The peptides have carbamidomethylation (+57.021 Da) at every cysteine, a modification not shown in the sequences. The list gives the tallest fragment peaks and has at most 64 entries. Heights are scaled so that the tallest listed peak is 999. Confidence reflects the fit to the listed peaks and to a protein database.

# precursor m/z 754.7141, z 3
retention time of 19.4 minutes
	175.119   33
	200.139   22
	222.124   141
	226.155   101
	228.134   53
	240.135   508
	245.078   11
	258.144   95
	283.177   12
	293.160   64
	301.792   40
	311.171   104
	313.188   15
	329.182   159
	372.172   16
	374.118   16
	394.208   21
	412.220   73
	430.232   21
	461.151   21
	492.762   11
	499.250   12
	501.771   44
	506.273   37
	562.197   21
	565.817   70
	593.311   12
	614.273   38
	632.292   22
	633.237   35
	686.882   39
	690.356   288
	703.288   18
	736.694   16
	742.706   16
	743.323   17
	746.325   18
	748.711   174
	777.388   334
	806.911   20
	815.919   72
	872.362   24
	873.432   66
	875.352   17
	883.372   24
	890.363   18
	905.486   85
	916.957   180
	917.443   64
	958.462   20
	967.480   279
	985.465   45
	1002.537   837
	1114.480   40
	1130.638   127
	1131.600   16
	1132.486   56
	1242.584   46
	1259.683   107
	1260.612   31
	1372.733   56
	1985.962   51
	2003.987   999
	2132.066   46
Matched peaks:
y_1 +R	175.119
y_4 +PFS	506.273
y_5 +S	593.311
y_6 +P	690.356
y_7 +S	777.388
y_8 +K	905.486
y_9 +P	1002.537
y_9 2+	501.771
y_10 +K	1130.638
y_10 2+	565.817
y_11 +E	1259.683
y_12 +I	1372.733
y_12 2+	686.882
y_14 2+ +EE	815.919
y_15 2+ +D	873.432
y_16 2+ +S	916.957
y_17 2+ +T	967.480
b_2 +EK	258.144
b_3 +A	329.182
b_4 +T	430.232
b_6 +SD	632.292
b_8 +EE	890.363
b_10 +IE	1132.486
b_11 +K	1260.612
y_9-H2O 2+	492.762
y_14-H2O 2+	806.911
y_17-H2O 2+	958.462
b_2-H2O	240.135
b_3-H2O	311.171
b_4-H2O	412.220
b_5-H2O	499.250
b_6-H2O	614.273
b_7-H2O	743.323
b_8-H2O	872.362
b_9-H2O	985.465
b_10-H2O	1114.480
b_11-H2O	1242.584
precursor-H2O 3+	748.711
internal-KA	200.139
internal-KP	226.155
internal-DE	245.078
internal-PKS	313.188
internal-DEE	374.118
internal-SDEE	461.151
Match: EKATSDEEIEKPKSPSPFSR - 0.99
Modified residues: none; Precursor error: +1.3 ppm; Intensity explained: 72%; Protein's organism: Sordaria macrospora; Order not shown by the fragments: E1-K2, P17-S19

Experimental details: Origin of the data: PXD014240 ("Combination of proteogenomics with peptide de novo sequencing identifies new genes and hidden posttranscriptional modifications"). Species: Sordaria macrospora. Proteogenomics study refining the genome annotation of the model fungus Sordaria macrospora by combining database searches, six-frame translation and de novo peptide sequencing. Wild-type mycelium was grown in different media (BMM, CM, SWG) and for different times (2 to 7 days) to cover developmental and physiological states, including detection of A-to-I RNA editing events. Sample details: strain: R19027 (wild type); genotype: wild type; genome: PRJNA391581; material: mycelium; time: 7 days; medium: BMM liquid medium; method: trypsin digestion, pH 8. For digestion, trypsin was used.